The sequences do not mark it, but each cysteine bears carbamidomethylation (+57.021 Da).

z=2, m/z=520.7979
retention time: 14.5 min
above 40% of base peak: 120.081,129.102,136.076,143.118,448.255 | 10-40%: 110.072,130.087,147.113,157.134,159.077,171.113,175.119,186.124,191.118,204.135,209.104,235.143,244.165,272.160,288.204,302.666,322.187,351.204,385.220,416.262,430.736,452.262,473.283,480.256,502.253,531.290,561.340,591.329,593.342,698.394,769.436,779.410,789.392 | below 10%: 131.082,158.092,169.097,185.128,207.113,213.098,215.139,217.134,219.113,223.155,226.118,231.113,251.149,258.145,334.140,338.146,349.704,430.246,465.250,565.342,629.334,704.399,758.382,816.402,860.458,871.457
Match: TGIAHIPFGK
Confidence: near certain, 99%
Also possible: none found
PTMs: none | Molecular formula: C49H77N13O12 | Precursor mass error: -0.2 ppm | Cleavages seen: 8 of 9 | Protein: Ribosomal protein (LOC100842737, I1HJY8) | Position in protein: 280-289 | Neutral mass: 1039.581 Da | Order not fixed by the main ion series: T1-G2
Fragment matches: y1 = 147.113, y2 = 204.135, y3 = 351.204, y4 = 448.255, y5 = 561.340, y6 = 698.394, y6++ = 349.704, y7 = 769.436, y7++ = 385.220, b2 = 159.077, b3 = 272.160, b5 = 480.256, b6 = 593.342, y1-H2O = 129.102, y1-NH3 = 130.087, y2-H2O = 186.124, y4-H2O = 430.246, a2 = 131.082, a3 = 244.165, a5 = 452.262, a6 = 565.342, internal GI-CO = 143.118, internal IA-CO = 157.134, internal GI = 171.113, internal IA = 185.128, internal AH = 209.104, internal HI-CO = 223.155, internal HI = 251.149, internal IAH = 322.187, H immonium = 110.072, F immonium = 120.081

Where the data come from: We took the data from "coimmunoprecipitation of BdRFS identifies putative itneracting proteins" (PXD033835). Sample: Brachypodium distachyon. Experimental condition: material: leaf; health: healthy; extract: co-immunoprecipitation eluate, in-gel trypsin digest. Protein digestion was performed with trypsin. Precursors were fragmented using HCD; instrument: Q Exactive HF.